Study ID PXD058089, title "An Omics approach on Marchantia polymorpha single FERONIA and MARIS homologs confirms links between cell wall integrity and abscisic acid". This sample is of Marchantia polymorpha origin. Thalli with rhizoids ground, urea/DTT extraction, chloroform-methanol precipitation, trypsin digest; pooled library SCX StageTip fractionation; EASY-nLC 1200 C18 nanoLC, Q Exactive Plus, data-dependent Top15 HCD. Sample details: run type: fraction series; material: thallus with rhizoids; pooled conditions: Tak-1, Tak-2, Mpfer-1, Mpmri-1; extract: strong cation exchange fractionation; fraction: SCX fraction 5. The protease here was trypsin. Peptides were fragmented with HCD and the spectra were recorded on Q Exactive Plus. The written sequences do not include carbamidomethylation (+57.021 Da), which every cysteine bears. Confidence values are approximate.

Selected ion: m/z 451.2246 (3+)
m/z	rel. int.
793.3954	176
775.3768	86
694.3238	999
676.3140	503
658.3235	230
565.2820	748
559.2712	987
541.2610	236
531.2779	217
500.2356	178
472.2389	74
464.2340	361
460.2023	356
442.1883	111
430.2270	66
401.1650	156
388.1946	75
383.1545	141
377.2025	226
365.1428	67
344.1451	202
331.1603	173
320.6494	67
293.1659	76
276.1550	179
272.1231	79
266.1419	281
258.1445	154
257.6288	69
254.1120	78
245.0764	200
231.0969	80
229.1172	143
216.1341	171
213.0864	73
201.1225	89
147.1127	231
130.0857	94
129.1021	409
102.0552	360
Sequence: SKDEVVETSTEK (prob. 99%)
Modified residues: none; Monoisotopic mass: 1350.6515 Da; Precursor error: +0.4 ppm; Matched intensity: 84%; Bonds covered: 10 of 11; From protein: Uncharacterized protein (AXG93_2381s1380, A0A176VQ56); Taxon: Marchantia polymorpha
Ions assigned:
* 102.0552 = Imm-E
* 129.1021 = y1-H2O
* 130.0857 = y1-NH3
* 147.1127 = y1
* 201.1225 = EV-CO internal
* 213.0864 = ET-H2O internal
* 216.1341 = b2
* 229.1172 = EV internal
* 231.0969 = ET internal
* 245.0764 = DE internal
* 258.1445 = y2-H2O
* 276.1550 = y2
* 331.1603 = b3
* 344.1451 = DEV internal
* 377.2025 = y3
* 388.1946 = y7-H2O 2+
* 442.1883 = b4-H2O
* 460.2023 = b4
* 464.2340 = y4
* 472.2389 = KDEV internal
* 531.2779 = a5
* 541.2610 = b5-H2O
* 559.2712 = b5
* 565.2820 = y5
* 676.3140 = y6-H2O
* 694.3238 = y6
* 775.3768 = y7-H2O
* 793.3954 = y7